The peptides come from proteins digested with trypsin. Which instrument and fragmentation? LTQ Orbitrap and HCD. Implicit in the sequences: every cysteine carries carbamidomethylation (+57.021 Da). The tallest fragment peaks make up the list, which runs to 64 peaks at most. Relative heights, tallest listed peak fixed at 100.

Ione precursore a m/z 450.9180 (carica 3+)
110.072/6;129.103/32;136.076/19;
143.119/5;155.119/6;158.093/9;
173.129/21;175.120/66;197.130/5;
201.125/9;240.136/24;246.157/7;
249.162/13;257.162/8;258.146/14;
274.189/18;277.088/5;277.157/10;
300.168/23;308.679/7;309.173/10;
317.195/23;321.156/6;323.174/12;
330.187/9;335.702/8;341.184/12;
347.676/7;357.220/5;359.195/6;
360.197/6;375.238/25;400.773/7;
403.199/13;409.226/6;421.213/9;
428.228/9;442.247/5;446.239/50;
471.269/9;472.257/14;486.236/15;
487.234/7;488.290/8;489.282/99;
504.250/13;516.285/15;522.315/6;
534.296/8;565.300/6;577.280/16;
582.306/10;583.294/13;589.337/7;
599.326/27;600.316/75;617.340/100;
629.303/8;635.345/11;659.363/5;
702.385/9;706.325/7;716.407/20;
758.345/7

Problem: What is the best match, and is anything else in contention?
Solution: EKYLTVQNTVR 0.99

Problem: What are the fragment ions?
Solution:
m/z 136.076: Imm-Y
m/z 158.093: y1-NH3
m/z 173.129: TV-CO internal
m/z 175.120: y1
m/z 201.125: TV internal
m/z 240.136: b2-H2O
m/z 249.162: YL-CO internal
m/z 257.162: y2-NH3
m/z 258.146: b2
m/z 274.189: y2
m/z 277.157: YL internal
m/z 300.168: y5-H2O++
m/z 309.173: y5++
m/z 357.220: y3-H2O
m/z 359.195: b6-NH3++
m/z 375.238: y3
m/z 403.199: b3-H2O
m/z 409.226: y7++
m/z 421.213: b3
m/z 471.269: y4-H2O
m/z 472.257: y4-NH3
m/z 489.282: y4
m/z 516.285: b4-H2O
m/z 534.296: b4
m/z 599.326: y5-H2O
m/z 600.316: y5-NH3
m/z 617.340: y5
m/z 635.345: b5
m/z 716.407: y6

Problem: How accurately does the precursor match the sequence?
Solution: Calculated m/z 450.9174 implies an error of +1.4 ppm.

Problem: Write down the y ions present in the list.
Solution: y1, y2, y3, y4, y5, y6 and y7.

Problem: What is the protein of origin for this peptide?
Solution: Acyl-coenzyme A thioesterase 9, mitochondrial (ACOT9, Q9Y305), residues 102 to 112.

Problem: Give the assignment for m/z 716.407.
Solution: m/z 716.407 corresponds to y6, i.e. the last 6 residues (VQNTVR), charge 1+.